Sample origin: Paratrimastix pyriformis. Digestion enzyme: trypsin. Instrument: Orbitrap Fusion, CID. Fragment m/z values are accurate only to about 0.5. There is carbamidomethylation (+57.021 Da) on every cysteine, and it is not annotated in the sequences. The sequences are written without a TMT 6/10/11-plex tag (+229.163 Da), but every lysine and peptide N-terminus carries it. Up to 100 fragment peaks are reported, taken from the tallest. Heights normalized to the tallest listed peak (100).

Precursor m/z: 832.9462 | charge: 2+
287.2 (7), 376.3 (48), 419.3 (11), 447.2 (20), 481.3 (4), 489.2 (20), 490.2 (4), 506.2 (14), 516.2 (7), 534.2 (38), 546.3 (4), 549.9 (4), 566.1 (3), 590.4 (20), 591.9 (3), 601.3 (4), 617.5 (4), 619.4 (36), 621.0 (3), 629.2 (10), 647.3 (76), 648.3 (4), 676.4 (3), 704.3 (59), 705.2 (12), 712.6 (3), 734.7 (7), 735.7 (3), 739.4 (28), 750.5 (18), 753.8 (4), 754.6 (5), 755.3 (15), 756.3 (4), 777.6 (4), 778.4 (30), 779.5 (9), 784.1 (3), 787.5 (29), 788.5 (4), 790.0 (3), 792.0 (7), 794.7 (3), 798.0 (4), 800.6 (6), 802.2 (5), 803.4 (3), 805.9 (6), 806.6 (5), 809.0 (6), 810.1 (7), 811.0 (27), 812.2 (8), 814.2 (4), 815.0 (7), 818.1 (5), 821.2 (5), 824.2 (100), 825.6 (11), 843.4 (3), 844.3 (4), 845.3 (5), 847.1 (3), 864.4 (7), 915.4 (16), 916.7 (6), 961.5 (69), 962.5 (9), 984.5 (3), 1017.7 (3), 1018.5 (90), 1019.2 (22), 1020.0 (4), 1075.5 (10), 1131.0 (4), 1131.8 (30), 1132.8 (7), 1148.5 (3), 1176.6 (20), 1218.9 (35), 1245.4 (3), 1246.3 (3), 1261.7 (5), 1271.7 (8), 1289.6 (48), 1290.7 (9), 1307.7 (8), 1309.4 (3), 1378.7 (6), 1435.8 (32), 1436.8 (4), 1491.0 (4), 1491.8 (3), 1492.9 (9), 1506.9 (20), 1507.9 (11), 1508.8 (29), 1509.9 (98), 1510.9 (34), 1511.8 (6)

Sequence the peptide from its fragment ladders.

The precursor, m/z 832.9462 with charge state 2+, has neutral mass 1663.878 Da.

Series: y; read from: C-terminus; start: water plus a proton (19.018):
y1 376.3: +357.3 = K(+229.16)
y2 489.2: +112.9 = L/I
y3 590.4: +101.2 = T
y4 750.5: +160.1 = C(+57.02)
y5 864.4: +113.9 = N
y6 961.5: +97.1 = P
y7 1018.5: +57.0 = G
y8 1131.8: +113.3 = L/I
y9 1218.9: +87.1 = S
y10 1378.7: +159.8 = C(+57.02)
Final y -> MH+: 286.2 = G with the terminal +229.16

b series read N-terminus first; origin at a proton (1.007):
b1 287.2: +286.2 = G with the terminal +229.16
b2 447.2: +160.0 = C(+57.02)
b3 534.2: +87.0 = S
b4 647.3: +113.1 = L/I
b5 704.3: +57.0 = G
b7 915.4: +211.1 = perhaps N + P (order unknown)
b8 1075.5: +160.1 = C(+57.02)
b9 1176.6: +101.1 = T
b10 1289.6: +113.0 = L/I
Step from the final b ion to the whole peptide (MH+ - H2O): 357.3 = K(+229.16)

matched_peptide = GCSLGPNCTLK; calculated_mass = 1663.879 Da. Caveat: nothing in these steps tells L from I.

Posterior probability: 0.99
Annotated peaks: b1 at 287.2, y1 at 376.3, a2 at 419.3, b2 at 447.2, y6(2+) at 481.3, y2 at 489.2, y2 iso1 at 490.2, a3 at 506.2, b3-H2O at 516.2, b3 at 534.2, y3 at 590.4, a4 at 619.4, b4-H2O at 629.2, b4 at 647.3, b4 iso1 at 648.3, a5 at 676.4, b5 at 704.3, b5 iso1 at 705.2, y4 at 750.5, precursor-H2O(2+) at 824.2, y5 at 864.4, b7 at 915.4, y6 at 961.5, y6 iso1 at 962.5, y7 at 1018.5, b8 at 1075.5, y8 at 1131.8, y8 iso1 at 1132.8, a9 at 1148.5, b9 at 1176.6, y9 at 1218.9, b10-H2O at 1271.7, b10 at 1289.6, b10 iso1 at 1290.7, y10 at 1378.7